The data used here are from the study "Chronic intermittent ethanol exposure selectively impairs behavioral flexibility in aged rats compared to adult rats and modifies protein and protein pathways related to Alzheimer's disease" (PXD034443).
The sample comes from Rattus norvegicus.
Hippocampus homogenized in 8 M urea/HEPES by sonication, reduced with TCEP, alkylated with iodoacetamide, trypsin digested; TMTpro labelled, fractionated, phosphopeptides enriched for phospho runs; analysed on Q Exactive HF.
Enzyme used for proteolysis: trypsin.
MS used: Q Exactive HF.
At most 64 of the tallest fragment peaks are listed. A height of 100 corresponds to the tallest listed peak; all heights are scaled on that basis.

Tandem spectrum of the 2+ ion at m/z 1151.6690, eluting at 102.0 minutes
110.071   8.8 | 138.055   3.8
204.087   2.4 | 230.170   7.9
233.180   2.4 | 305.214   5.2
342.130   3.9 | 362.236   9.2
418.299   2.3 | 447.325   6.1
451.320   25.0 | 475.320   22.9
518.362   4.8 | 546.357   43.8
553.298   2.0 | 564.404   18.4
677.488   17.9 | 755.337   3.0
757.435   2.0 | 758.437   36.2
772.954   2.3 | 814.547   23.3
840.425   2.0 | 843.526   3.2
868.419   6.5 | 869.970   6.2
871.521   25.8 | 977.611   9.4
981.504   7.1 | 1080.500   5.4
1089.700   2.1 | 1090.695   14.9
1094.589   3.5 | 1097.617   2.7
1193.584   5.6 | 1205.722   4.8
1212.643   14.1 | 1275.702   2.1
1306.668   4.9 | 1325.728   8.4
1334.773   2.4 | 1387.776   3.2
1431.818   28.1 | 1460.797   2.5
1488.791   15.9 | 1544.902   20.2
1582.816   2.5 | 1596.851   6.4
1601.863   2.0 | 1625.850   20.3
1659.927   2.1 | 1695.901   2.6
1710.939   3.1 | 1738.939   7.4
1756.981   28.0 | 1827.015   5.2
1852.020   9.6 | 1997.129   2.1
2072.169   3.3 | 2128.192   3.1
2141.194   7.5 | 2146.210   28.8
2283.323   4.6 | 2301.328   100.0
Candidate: [+304.2071]-GLAPDLPEDLYHLIK[+304.2071] (near certain)
Elemental formula: C95[13C]14H174N20[15N]4O29 | Theoretical neutral mass: 2301.3230 Da | Error: +0.2 ppm | Intensity explained: 66% | Bonds covered: 14 of 14 | Measured neutral mass: 2301.323 Da
Identified fragments:
110.071   8.8 "immonium H" | 138.055   3.8 "unassigned"
204.087   2.4 "unassigned" | 230.170   7.9 "unassigned"
233.180   2.4 "unassigned" | 305.214   5.2 "tag ion"
342.130   3.9 "int. PED" | 362.236   9.2 "b1"
418.299   2.3 "unassigned" | 447.325   6.1 "a2"
451.320   25.0 "y1" | 475.320   22.9 "b2"
518.362   4.8 "a3" | 546.357   43.8 "b3"
553.298   2.0 "unassigned" | 564.404   18.4 "y2"
677.488   17.9 "y3" | 755.337   3.0 "int. PEDLYH"
757.435   2.0 "unassigned" | 758.437   36.2 "b5"
772.954   2.3 "y10(2+)" | 814.547   23.3 "y4"
840.425   2.0 "unassigned" | 843.526   3.2 "a6"
868.419   6.5 "unassigned" | 869.970   6.2 "b13(2+)"
871.521   25.8 "b6" | 977.611   9.4 "y5"
981.504   7.1 "unassigned" | 1080.500   5.4 "unassigned"
1089.700   2.1 "unassigned" | 1090.695   14.9 "y6"
1094.589   3.5 "unassigned" | 1097.617   2.7 "b8"
1193.584   5.6 "unassigned" | 1205.722   4.8 "y7"
1212.643   14.1 "b9" | 1275.702   2.1 "unassigned"
1306.668   4.9 "unassigned" | 1325.728   8.4 "b10"
1334.773   2.4 "y8" | 1387.776   3.2 "unassigned"
1431.818   28.1 "y9" | 1460.797   2.5 "a11"
1488.791   15.9 "b11" | 1544.902   20.2 "y10"
1582.816   2.5 "unassigned" | 1596.851   6.4 "unassigned"
1601.863   2.0 "unassigned" | 1625.850   20.3 "b12"
1659.927   2.1 "y11" | 1695.901   2.6 "unassigned"
1710.939   3.1 "a13" | 1738.939   7.4 "b13"
1756.981   28.0 "y12" | 1827.015   5.2 "unassigned"
1852.020   9.6 "b14" | 1997.129   2.1 "unassigned"
2072.169   3.3 "unassigned" | 2128.192   3.1 "unassigned"
2141.194   7.5 "unassigned" | 2146.210   28.8 "unassigned"
2283.323   4.6 "unassigned" | 2301.328   100.0 "unassigned"